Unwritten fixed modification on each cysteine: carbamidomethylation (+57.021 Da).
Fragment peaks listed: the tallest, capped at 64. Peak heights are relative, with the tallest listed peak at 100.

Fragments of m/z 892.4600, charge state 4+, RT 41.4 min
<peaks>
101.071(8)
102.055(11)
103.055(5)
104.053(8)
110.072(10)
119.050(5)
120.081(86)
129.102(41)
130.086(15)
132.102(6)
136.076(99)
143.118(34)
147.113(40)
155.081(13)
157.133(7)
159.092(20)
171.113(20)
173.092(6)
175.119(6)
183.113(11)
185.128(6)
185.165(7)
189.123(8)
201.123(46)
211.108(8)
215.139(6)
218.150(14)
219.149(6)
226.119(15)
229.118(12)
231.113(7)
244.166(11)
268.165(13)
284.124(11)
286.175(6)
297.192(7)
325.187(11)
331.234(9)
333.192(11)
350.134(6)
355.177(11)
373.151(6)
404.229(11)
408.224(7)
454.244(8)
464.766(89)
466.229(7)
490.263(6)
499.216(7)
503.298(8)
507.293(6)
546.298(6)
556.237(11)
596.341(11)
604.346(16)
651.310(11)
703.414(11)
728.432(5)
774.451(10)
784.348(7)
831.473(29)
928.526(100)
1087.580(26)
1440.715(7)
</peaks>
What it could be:
* [Acetyl]-FPPSSEELQANKATLVCLVSDFYPGAVTVAWK: 90%
PTMs: acetylation on the N-terminus | Chemical formula: C164H248N38O49S | Theoretical neutral mass: 3565.7803 Da | Mass error: +8.6 ppm | Bonds covered: 11 of 31 | Stretches of unproven order: F1-V19, S20-F22
Assigned peaks: 101.07 [Imm-Q], 102.06 [Imm-E], 120.08 [Imm-F], 129.10 [y1-H2O], 130.09 [y1-NH3], 136.08 [Imm-Y], 143.12 [int AV-CO], 147.11 [y1], 155.08 [int PG], 159.09 [Imm-W], 171.11 [int AV], 173.09 [int AT], 183.11 [int VT-H2O], 201.12 [int VT], 215.14 [int TL], 226.12 [int PGA], 268.17 [int ATL-H2O], 286.18 [int ATL], 325.19 [int PGAV], 333.19 [y2], 350.13 [int SDF], 404.23 [y3], 464.77 [y9 2+], 503.30 [y4], 546.30 [y10 2+], 604.35 [y5], 703.41 [y6], 774.45 [y7], 831.47 [y8], 928.53 [y9], 1440.72 [y13]

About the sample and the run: The sample material stems from Homo sapiens. Experimental condition: material: blood plasma; clinical group: obesity; extract: undepleted plasma digest. The method of fragmentation was HCD.